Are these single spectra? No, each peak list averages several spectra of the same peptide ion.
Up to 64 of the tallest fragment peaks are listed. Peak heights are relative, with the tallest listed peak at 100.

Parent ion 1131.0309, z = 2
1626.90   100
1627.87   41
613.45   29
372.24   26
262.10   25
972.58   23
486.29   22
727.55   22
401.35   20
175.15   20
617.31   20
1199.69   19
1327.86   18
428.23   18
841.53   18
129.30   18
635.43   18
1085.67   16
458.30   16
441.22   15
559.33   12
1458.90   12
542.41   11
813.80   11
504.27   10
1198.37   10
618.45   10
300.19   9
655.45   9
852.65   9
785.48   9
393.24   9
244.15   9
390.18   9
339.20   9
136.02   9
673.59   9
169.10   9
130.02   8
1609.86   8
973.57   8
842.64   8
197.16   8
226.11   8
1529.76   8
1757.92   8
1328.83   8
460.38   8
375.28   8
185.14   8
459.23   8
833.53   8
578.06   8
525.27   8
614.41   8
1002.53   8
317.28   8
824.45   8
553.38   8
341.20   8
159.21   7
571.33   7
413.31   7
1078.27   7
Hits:
  EIM[Oxidation]NMPAMQNLMNNPDLIR (prob. 99%)
Mods: oxidation on M3 | Calculated monoisotopic mass: 2260.0473 Da | Share of listed intensity explained: 61% | Cleavages seen: 14 of 18 | Order not fixed by the main ion series: E1-M3, P15-D16
Ions assigned:
175.15 y1
372.24 b3-H2O
390.18 b3
401.35 y3
486.29 b4-H2O
504.27 b4
613.45 y5
614.41 y5 isotope
617.31 b5-H2O
618.45 b5-H2O isotope
635.43 b5
655.45 y11-H2O++
727.55 y6
785.48 b7-H2O
824.45 y7-NH3
841.53 y7
842.64 y7 isotope
972.58 y8
973.57 y8 isotope
1085.67 y9
1199.69 y10
1327.86 y11
1328.83 y11 isotope
1458.90 y12
1529.76 y13
1609.86 y14-NH3
1626.90 y14
1627.87 y14 isotope
1757.92 y15

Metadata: Sample origin: Zea mays. The experiment used HCD for fragmentation. Fragments were measured at unit resolution, so match them within 0.5 m/z.